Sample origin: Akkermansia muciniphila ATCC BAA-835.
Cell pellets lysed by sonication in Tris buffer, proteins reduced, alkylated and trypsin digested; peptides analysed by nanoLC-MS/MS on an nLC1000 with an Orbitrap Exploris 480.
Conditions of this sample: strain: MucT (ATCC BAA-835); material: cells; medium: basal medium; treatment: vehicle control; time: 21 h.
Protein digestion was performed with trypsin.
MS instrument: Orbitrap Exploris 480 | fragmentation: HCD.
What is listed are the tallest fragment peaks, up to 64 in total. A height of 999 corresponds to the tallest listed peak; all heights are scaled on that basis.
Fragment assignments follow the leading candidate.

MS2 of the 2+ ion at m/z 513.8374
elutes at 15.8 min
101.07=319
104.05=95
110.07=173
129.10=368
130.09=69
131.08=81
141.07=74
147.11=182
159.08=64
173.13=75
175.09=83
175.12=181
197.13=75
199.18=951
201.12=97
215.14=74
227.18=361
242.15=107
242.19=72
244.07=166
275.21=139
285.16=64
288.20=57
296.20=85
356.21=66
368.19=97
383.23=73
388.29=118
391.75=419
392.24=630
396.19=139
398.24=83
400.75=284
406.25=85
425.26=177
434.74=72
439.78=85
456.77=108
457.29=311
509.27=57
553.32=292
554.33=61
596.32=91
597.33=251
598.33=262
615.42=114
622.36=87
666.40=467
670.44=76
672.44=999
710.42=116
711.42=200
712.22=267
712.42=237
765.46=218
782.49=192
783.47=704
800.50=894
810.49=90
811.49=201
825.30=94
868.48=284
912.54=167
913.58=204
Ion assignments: y1 +K at 147.11, y2 +K at 275.21, y3 +L at 388.29, y6 +GGI at 615.42, y7 +G at 672.44, y8 +Q at 800.50, y8^2 at 400.75, y9 +L at 913.58, y9^2 at 457.29, b2 +LL at 227.18, y1-H2O at 129.10, y1-NH3 at 130.09, y8-NH3 at 783.47, y8-NH3^2 at 392.24, b6-NH3 at 509.27, a2 at 199.18, int(LQ) at 242.15, int(LK) at 242.19, int(GGGI) at 285.16, immonium Q at 101.07
Peptide: LLQGGGILKK, probability 99%
PTMs: none; Formula: C47H87N13O12; Monoisotopic mass: 1025.6597 Da; Error: +0.5 ppm; Cleavages seen: 7 of 9; Residues whose order the peaks leave open: G5-I7
Further peaks fit a co-eluting peptide: GTCVLQHIR (2+), giving b2 at 159.08, y1 at 175.12, y2 at 288.20, y3 at 425.26, y4 at 553.32, y5 at 666.40, y7 at 868.48